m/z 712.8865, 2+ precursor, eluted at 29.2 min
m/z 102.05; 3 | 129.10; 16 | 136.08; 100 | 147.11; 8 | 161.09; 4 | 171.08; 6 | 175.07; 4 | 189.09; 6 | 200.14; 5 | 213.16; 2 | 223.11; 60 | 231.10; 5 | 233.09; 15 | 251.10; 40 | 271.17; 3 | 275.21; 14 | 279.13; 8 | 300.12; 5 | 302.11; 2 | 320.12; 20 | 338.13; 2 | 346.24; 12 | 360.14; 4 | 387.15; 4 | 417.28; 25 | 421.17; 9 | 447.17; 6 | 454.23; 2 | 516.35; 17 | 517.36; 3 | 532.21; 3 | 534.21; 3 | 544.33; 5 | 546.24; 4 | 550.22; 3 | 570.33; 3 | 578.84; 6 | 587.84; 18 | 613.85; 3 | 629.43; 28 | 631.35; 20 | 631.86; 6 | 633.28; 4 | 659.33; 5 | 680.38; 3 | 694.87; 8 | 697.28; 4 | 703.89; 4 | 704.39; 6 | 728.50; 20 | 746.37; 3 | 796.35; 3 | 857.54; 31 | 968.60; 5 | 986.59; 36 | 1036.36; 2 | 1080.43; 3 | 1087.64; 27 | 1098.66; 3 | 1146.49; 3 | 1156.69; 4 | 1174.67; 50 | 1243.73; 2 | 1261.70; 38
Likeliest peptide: YSSTEEVLVAAKK, 99%
Modified residues: none
Elemental formula: C63H105N15O22
Error: +1.8 ppm
Bonds covered: 12 of 12
From protein: Integrin alpha-1 (ITGA1, P56199)
Organism: Homo sapiens
Precursor neutral mass: 1423.758 Da
Order not shown by the fragments: none
Explained peaks:
| m/z | ion |
|---|---|
| 136.08 | immonium Y |
| 223.11 | a2 |
| 1174.67 | y11 |
| 251.10 | b2 |
| 1261.70 | y12 |
| 986.59 | y9 |
| 857.54 | y8 |
| 629.43 | y6 |
| 1087.64 | y10 |
| 417.28 | y4 |
| 320.12 | b3-H2O |
| 631.35 | y12(2+) |
| 728.50 | y7 |
| 587.84 | y11(2+) |
| 516.35 | y5 |
| 129.10 | y1-H2O |
| 233.09 | b2-H2O |
| 275.21 | y2 |
| 346.24 | y3 |
| 421.17 | b4-H2O |
| 147.11 | y1 |
| 189.09 | int. ST |
| 447.17 | int. STEE |
| 171.08 | int. ST-H2O |
| 544.33 | y10(2+) |
| 200.14 | int. AK |
| 231.10 | int. TE |
| 175.07 | int. SS |
| 360.14 | int. TEE |
| 161.09 | int. ST-CO |
| 271.17 | int. AAK |
| 102.05 | immonium E |
| 550.22 | b5-H2O |
| 213.16 | int. VL |
| 338.13 | b3 |

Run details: The sample was taken from Homo sapiens. enzyme=trypsin. Fragmentation by HCD.